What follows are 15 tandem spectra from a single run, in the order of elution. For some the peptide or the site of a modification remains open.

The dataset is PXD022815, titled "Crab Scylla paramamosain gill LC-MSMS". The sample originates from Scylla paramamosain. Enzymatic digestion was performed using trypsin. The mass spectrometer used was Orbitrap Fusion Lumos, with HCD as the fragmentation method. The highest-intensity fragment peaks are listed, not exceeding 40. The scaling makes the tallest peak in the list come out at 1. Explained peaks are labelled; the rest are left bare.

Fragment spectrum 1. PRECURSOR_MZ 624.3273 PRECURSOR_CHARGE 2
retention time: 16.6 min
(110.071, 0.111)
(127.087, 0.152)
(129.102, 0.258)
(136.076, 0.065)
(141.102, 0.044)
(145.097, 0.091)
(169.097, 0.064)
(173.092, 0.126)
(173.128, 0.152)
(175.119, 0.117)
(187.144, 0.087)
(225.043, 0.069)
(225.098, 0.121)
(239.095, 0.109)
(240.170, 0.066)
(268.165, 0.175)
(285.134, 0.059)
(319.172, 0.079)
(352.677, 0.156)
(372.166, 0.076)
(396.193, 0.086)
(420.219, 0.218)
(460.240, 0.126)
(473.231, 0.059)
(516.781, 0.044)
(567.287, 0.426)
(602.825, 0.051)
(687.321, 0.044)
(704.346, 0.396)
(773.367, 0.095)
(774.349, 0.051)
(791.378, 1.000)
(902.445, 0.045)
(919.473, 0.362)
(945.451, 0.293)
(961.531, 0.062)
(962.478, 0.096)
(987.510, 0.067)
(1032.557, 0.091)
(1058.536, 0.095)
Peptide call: not identified

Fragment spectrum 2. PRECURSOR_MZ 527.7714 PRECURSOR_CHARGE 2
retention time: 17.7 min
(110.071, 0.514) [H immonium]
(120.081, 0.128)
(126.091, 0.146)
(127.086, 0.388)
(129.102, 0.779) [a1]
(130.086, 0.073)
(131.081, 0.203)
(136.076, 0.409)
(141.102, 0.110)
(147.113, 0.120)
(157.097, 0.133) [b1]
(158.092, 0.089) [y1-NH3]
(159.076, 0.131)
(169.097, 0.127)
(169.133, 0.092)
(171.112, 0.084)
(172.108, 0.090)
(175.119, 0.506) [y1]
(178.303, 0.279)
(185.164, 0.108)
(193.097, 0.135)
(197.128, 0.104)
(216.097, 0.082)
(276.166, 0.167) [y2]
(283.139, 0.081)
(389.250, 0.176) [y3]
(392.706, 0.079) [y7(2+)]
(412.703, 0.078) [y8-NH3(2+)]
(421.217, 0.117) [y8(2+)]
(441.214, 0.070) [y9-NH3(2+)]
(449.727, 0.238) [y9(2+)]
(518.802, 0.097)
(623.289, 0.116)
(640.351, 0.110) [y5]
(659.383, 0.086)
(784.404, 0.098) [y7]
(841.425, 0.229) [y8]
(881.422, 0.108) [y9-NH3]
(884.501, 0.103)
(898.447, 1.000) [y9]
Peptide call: [+43.0058]-LGGGSNHITR (prob. 90%)

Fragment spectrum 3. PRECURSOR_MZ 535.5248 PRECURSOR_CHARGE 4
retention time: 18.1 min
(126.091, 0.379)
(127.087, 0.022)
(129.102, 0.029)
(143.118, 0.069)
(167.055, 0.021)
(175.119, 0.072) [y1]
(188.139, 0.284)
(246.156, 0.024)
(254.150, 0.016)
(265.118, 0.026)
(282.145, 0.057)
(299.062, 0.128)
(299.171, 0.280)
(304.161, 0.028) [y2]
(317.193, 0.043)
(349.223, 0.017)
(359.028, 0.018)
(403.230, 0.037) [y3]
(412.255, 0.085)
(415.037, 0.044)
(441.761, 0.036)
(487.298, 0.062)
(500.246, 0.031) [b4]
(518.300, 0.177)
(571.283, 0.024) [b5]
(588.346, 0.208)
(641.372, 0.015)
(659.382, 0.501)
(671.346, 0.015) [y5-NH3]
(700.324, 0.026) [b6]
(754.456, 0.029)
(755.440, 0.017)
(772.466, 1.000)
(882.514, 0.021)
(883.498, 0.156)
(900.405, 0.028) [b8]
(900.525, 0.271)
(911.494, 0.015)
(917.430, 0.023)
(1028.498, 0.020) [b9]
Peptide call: DRVEAEAEKPPTGANK[+43.0058]VER (prob. 40%)

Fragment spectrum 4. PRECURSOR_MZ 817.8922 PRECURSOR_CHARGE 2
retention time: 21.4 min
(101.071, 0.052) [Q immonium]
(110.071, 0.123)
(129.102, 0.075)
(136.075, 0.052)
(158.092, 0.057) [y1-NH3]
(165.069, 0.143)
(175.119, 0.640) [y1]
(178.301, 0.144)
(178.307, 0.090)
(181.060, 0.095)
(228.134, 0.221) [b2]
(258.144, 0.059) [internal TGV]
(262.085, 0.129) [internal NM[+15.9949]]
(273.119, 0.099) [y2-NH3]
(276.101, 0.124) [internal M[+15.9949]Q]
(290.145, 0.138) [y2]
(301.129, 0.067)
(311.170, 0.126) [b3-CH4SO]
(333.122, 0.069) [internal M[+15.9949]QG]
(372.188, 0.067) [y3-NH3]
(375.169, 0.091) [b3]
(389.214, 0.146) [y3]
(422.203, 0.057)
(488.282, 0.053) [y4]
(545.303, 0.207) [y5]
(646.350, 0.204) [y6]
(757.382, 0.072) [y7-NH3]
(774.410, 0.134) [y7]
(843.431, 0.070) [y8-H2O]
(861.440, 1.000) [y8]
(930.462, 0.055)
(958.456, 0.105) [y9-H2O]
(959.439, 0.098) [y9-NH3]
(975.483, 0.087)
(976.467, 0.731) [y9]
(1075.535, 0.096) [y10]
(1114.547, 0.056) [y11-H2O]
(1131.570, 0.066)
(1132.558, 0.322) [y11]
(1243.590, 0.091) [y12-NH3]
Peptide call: INM[+15.9949]QGVN[+0.9840]SQTGVVDR (prob. 99%)

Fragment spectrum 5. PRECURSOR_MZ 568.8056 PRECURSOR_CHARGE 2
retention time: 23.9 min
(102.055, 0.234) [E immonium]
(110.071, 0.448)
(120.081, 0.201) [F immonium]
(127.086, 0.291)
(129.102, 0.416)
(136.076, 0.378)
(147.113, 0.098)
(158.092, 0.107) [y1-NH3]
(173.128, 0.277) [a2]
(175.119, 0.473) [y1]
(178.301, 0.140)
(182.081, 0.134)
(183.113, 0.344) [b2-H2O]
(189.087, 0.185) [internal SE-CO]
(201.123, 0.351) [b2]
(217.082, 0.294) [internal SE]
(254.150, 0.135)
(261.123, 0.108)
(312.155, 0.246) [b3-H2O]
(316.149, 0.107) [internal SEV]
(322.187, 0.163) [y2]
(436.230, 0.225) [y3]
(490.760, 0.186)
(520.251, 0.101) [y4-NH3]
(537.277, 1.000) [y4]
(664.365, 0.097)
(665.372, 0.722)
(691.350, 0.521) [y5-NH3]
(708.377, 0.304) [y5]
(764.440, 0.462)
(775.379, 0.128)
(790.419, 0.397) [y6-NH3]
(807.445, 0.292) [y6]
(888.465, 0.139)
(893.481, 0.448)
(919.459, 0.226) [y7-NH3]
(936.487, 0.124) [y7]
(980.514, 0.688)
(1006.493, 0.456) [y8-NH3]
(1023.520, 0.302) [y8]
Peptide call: ISEVK[+43.0058]TNFR (prob. 90%)

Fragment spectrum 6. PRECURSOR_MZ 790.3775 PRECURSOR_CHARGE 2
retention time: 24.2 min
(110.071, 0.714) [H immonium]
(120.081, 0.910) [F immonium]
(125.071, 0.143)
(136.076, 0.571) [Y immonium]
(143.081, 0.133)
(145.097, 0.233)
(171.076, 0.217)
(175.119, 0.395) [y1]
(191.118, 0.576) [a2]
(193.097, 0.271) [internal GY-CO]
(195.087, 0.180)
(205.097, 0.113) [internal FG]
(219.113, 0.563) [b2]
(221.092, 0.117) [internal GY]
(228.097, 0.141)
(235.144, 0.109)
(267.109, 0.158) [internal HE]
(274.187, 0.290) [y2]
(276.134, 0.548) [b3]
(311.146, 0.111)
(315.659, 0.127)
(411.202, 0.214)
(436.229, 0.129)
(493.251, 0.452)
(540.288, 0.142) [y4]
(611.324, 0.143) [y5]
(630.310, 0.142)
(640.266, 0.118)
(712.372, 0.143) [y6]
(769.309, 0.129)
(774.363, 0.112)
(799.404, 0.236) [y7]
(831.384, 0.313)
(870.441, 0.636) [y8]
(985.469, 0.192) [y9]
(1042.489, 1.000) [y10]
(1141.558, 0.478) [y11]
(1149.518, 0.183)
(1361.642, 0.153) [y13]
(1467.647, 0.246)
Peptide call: AFGYVGDASTAHEVR (prob. 99%)

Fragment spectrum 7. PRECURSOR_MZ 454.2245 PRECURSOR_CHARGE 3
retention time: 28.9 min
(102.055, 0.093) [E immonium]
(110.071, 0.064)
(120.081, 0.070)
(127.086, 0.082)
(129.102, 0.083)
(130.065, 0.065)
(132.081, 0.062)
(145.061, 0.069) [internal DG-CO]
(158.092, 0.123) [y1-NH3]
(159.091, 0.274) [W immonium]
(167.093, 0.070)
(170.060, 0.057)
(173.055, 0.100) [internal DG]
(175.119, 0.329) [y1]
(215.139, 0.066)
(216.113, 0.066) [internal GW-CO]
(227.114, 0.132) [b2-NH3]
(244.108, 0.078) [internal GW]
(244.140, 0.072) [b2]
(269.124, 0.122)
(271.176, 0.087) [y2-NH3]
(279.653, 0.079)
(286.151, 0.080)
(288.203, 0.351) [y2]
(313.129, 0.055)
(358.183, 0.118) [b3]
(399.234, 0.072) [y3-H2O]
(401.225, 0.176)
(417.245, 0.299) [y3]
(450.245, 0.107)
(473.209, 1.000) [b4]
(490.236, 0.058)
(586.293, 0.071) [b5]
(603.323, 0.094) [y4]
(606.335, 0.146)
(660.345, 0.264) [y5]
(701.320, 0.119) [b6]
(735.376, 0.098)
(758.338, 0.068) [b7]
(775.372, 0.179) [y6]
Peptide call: SRNDIDGWEIR (prob. 99%)

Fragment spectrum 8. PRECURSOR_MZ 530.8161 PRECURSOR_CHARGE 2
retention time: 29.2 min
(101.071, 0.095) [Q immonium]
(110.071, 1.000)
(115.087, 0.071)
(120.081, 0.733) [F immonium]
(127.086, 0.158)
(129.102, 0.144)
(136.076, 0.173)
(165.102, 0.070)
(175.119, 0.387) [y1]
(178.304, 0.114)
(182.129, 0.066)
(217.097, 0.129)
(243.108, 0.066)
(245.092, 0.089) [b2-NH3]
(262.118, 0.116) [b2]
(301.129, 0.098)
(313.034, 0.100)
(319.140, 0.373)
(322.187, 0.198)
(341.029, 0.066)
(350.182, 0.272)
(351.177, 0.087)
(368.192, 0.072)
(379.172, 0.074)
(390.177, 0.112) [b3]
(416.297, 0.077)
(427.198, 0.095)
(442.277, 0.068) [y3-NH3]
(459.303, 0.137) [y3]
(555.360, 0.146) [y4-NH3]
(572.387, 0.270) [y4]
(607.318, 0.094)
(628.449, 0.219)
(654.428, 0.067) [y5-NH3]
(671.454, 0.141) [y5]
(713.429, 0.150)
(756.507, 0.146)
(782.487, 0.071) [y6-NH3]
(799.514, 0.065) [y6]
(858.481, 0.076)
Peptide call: FNQVILK[+43.0058]R (prob. 85%)

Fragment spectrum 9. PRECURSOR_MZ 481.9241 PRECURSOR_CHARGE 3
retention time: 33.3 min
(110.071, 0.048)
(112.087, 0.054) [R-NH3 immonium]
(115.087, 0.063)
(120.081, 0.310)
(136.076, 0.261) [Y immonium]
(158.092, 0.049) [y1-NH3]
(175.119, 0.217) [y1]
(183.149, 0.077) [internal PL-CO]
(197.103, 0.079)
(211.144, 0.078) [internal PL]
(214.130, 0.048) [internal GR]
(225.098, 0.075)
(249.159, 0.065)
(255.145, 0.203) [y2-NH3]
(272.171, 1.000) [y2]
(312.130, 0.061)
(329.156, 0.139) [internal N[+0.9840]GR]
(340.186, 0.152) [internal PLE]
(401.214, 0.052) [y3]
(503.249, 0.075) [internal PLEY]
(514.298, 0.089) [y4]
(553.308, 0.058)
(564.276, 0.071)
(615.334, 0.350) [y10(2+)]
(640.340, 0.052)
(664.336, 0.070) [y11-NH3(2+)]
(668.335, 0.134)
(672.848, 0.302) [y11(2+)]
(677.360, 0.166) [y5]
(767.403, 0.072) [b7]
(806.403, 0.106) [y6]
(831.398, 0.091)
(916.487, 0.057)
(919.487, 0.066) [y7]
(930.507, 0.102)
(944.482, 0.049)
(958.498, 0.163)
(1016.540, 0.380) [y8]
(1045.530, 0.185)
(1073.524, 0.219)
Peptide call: VN[+0.9840]GRPLEYIEPR (prob. 99%)

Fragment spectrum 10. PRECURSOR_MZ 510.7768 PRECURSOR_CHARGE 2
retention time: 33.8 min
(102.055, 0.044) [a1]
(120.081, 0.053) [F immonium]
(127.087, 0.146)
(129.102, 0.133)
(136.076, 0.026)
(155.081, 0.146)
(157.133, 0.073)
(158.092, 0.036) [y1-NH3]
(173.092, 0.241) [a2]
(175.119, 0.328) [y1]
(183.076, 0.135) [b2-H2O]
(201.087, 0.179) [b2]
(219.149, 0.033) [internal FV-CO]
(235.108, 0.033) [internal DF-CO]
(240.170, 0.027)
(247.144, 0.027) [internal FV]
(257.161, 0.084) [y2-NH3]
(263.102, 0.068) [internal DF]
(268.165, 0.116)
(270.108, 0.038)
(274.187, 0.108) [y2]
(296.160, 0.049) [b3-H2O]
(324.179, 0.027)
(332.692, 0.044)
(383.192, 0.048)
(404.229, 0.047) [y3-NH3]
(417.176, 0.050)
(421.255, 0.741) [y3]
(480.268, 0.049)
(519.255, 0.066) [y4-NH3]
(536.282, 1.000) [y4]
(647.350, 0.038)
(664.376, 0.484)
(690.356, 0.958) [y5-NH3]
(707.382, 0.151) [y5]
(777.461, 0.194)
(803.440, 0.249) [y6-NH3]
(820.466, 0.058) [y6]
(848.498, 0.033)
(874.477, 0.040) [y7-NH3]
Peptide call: EAIK[+43.0058]DFVR (prob. 85%)

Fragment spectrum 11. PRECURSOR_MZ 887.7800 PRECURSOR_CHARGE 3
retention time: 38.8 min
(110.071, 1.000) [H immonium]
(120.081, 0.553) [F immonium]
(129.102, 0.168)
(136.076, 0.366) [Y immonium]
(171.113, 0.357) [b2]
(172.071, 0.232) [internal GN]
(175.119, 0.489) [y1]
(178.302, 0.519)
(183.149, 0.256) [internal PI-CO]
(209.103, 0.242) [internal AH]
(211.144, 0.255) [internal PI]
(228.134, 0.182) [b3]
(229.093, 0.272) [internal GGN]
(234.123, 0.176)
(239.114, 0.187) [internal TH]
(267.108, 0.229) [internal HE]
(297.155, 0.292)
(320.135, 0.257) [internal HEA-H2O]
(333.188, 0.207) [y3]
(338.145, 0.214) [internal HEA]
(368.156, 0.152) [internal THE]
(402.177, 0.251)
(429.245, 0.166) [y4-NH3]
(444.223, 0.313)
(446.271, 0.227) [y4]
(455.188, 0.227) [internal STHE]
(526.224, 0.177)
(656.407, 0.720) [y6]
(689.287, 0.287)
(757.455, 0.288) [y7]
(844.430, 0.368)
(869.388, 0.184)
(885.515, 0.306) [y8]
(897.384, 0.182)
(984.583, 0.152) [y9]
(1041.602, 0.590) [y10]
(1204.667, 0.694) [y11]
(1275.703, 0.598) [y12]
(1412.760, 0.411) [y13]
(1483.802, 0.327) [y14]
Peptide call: LGGNFAYSTHEAHAYGVQTPIIGTR via the M+1 peak (prob. 99%)

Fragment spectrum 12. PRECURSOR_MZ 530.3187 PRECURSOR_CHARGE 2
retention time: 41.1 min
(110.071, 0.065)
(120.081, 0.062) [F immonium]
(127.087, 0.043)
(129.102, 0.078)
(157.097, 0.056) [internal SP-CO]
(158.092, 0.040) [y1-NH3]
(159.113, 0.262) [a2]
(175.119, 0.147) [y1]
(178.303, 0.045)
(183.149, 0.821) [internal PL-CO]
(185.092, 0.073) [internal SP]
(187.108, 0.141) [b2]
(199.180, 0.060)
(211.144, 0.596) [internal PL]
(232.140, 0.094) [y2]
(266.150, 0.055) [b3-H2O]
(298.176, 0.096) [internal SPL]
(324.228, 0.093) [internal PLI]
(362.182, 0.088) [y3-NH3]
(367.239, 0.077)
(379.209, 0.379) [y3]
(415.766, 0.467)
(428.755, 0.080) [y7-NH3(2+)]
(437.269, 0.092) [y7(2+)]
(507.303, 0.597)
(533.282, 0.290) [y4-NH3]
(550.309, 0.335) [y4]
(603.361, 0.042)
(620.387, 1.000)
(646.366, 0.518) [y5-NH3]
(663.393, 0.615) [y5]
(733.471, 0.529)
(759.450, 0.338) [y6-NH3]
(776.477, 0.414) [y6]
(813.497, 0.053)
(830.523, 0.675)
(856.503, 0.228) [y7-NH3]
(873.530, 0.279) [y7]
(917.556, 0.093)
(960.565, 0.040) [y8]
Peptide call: VSPLIK[+43.0058]FGR (prob. 90%)

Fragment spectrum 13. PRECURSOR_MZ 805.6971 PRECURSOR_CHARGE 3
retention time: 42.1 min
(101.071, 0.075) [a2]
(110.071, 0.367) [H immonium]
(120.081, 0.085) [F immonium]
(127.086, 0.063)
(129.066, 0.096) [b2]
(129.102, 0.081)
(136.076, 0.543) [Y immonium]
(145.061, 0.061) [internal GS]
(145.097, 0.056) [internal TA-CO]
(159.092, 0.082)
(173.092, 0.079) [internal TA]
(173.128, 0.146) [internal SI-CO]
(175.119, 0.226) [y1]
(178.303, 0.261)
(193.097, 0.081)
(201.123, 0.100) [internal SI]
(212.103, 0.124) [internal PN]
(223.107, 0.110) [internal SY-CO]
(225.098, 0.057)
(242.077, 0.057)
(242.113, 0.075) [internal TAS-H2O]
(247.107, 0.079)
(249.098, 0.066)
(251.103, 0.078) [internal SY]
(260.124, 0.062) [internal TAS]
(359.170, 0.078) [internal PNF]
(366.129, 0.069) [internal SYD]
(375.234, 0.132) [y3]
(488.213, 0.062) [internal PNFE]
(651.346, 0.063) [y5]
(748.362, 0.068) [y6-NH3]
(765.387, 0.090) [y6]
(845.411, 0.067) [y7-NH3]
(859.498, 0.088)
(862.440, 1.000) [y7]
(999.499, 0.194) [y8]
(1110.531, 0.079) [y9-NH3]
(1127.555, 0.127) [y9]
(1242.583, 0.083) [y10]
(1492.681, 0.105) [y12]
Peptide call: AGSN[+0.9840]GYTASISYDQHPNFESLR (prob. 90%)

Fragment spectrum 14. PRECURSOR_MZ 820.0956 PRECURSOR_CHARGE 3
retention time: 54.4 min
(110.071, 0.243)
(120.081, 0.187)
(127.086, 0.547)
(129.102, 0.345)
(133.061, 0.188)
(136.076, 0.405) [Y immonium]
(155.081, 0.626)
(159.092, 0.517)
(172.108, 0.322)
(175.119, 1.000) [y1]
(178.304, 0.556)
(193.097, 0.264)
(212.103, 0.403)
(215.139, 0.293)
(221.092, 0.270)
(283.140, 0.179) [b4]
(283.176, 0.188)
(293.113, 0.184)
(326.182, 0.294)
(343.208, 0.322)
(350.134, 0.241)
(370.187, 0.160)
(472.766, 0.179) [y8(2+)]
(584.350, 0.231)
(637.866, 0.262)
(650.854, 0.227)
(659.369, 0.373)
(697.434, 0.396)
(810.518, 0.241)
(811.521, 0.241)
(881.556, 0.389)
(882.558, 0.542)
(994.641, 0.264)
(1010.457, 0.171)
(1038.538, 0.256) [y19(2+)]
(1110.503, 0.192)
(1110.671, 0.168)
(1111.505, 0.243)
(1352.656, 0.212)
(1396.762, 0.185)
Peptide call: AGPGVGYEVIGVEGLDRESLGNLR via the M+1 peak (prob. 60%)

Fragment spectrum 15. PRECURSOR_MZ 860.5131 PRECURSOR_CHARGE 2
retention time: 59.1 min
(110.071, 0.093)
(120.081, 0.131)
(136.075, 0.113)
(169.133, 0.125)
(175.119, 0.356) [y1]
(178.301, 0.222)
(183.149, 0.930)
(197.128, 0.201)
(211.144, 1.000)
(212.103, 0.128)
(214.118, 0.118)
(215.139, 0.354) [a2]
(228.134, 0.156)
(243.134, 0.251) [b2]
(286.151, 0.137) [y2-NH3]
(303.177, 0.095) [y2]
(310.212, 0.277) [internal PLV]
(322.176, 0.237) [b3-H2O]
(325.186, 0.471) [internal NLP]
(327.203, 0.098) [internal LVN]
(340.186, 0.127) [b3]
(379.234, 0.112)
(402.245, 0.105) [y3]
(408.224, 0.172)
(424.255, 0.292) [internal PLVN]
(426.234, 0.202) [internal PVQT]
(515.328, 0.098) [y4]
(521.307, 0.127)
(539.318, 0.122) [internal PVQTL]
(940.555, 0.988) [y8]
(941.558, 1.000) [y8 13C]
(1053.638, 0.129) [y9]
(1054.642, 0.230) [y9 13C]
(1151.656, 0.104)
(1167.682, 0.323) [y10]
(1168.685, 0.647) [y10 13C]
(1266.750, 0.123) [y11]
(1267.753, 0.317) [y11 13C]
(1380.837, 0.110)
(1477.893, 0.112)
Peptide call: ELPLVNLPVQTLVQR via the M+1 peak (prob. 99%)